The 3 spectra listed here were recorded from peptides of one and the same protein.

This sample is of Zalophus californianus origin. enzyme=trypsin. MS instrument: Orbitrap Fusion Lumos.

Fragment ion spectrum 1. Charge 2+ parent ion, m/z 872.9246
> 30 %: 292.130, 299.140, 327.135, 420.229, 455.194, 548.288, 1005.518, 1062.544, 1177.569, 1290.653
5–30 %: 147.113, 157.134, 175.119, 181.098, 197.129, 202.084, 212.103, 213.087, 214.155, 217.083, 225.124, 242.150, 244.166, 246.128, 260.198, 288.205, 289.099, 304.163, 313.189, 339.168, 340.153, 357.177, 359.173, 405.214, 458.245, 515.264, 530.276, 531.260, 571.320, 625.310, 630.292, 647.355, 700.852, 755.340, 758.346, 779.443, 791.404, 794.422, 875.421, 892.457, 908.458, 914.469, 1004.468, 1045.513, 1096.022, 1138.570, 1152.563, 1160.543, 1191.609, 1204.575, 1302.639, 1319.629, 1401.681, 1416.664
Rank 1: YYQLDGPNFVQC[Carbamidomethyl]IK
Confidence in the match: confident
Peak labels: a2 (299.140), y9 (1062.544), y10 (1177.569), y4 (548.288), y8 (1005.518), b3 (455.194), y11 (1290.653), y3 (420.229), b2 (327.135), int(YQ) (292.130), y5 (647.355), y4-NH3 (531.260), y1 (147.113), y6 (794.422), int(QL-CO) (214.155), y4-H2O (530.276), int(QLD) (357.177), int(QL) (242.150), y12-NH3 (1401.681), int(PN) (212.103), y2 (260.198), y12-H2O^2 (700.852), int(PNF) (359.173), y10-NH3 (1160.543), int(QC[Carbamidomethyl]) (289.099), y9-NH3 (1045.513), int(YQL) (405.214)

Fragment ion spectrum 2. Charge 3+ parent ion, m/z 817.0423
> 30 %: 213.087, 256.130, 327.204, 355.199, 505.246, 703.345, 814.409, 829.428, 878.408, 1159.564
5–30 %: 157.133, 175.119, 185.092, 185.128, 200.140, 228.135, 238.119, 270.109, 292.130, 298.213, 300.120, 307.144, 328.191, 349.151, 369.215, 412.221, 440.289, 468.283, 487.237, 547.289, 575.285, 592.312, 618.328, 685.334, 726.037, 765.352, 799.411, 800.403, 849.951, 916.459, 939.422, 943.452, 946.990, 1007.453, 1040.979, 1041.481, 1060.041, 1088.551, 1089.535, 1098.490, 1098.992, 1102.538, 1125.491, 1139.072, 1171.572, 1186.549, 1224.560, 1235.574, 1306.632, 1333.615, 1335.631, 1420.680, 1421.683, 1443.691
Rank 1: VGPDSVQC[Carbamidomethyl]YHFGWSPNLPTC[Carbamidomethyl]K
Confidence in the match: confident
Peak labels: y4 (505.246), y7 (829.428), y10 (1159.564), y8 (916.459), y2 (307.144), y18^2 iso1 (1098.992), y11 (1306.632), y17^2 iso1 (1041.481), y15-NH3^2 (939.422), int(GPD) (270.109), y5 (618.328), y4-H2O (487.237), int(SPNL) (412.221), y17^2 (1040.979), y18^2 (1098.490), y9 (1102.538), b10-H2O (1125.491), int(PDS) (300.120), y12 (1443.691)

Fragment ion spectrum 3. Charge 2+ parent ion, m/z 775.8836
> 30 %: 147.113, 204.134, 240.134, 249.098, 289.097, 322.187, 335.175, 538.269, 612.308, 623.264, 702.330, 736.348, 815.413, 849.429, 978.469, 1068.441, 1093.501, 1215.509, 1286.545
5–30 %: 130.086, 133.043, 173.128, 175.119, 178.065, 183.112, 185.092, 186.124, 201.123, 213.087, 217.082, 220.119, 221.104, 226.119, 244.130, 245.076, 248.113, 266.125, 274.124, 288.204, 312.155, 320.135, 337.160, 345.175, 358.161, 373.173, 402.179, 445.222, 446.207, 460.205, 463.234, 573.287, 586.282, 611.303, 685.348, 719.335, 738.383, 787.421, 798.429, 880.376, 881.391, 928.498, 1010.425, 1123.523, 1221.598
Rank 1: ISEKDEIIC[Carbamidomethyl]QMGK
Confidence in the match: confident
Peak labels: y5 (623.264), y9 (1093.501), y6 (736.348), y3 (335.175), y2 (204.134), b7 (815.413), b6 (702.330), y7 (849.429), y1 (147.113), y8 (978.469), int(C[Carbamidomethyl]Q) (289.097), y10^2 (611.303), y4-NH3 (446.207), b5 (573.287), y10 (1221.598), b2 (201.123), y12^2 (719.335), y1-NH3 (130.086), y4 (463.234), b8 (928.498), a2 (173.128), int(DEI) (358.161), b2-H2O (183.112), int(SEKD) (460.205), int(DE) (245.076), imm(C(cam)) (133.043), int(IC[Carbamidomethyl]Q) (402.179), y4-H2O (445.222), int(KD) (244.130), int(SEK) (345.175), int(EKD) (373.173), a7 (787.421), int(IC[Carbamidomethyl]) (274.124), b3-H2O (312.155), y2-H2O (186.124), int(SE) (217.082)
Another precursor seems to contribute: QHAFGMAENEDFR (2+), giving y1 (175.119), b2 (266.125), y2 (322.187), b3 (337.160), y7 (880.376), y9 (1068.441), y10 (1215.509), y11 (1286.545)

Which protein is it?
Complement factor H isoform X1 (CFH, A0A6P9ETT6).

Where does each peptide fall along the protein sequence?
VGPDSVQCYHFGWSPNLPTCK (301-321), ISEKDEIICQMGK (627-639), YYQLDGPNFVQCIK (742-755).

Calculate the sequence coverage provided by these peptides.
In residues: 48 of 953, or 5%.